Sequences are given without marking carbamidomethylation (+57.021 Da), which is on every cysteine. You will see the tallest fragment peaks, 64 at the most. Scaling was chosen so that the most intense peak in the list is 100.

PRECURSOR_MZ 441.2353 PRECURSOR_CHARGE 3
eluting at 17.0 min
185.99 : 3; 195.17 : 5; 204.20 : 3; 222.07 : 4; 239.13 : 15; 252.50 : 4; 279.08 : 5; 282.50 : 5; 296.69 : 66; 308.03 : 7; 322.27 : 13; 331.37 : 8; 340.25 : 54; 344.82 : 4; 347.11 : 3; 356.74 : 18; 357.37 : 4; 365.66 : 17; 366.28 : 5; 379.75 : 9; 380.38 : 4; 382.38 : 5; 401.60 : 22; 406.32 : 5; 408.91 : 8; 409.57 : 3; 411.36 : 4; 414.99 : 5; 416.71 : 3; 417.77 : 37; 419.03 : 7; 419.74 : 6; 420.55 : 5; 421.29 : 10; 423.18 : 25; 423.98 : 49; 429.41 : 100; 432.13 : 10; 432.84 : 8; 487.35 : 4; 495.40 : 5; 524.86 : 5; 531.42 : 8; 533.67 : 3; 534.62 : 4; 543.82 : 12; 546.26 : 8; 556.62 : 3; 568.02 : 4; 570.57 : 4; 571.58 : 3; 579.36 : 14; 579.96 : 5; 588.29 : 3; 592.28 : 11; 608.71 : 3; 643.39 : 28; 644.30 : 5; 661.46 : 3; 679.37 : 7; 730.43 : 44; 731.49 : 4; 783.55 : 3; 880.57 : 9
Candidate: THGQPASPTNLAK
Confidence: 99%
Modifications: none
Chemical formula: C56H92N18O19
Precursor error: +4.1 ppm
Intensity explained: 45%
Backbone bonds with an ion: 5 of 12
Source protein: Adenylosuccinate lyase (Tb09.160.5560, Q38EJ2)
Measured neutral mass: 1320.684 Da
Fragment annotation:
mz,ion
296.69,b6(2+)
340.25,b7(2+)
730.43,y7
643.39,y6
401.60,y8(2+) or y12-H2O(3+)
356.74,y7-H2O(2+)
365.66,y7(2+)
239.13,b2
579.36,b12-H2O(2+)
322.27,y6(2+)
543.82,b11-H2O(2+)
592.28,b6
379.75,b8-H2O(2+)
546.26,y5
679.37,b7
644.30,y6 isotope
731.49,y7 isotope
588.29,b12(2+)

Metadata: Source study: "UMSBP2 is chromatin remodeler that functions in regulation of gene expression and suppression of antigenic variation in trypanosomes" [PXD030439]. Source species: Trypanosoma brucei. Cell lysate passed over TbUMSBP2 affinity column; high-salt eluates separated by SDS-PAGE, bands excised and trypsin-digested; peptides analysed by LC-MS/MS on LTQ Orbitrap. The sample: material: cell lysate; treatment: affinity pull-down with TbUMSBP2 bait; extract: high-salt eluate, SDS-PAGE gel band, tryptic digest. Proteolysis: trypsin. The spectra come from LTQ Orbitrap, and fragmentation was by CID. Low-resolution MS/MS; allow 0.5 m/z on fragment masses.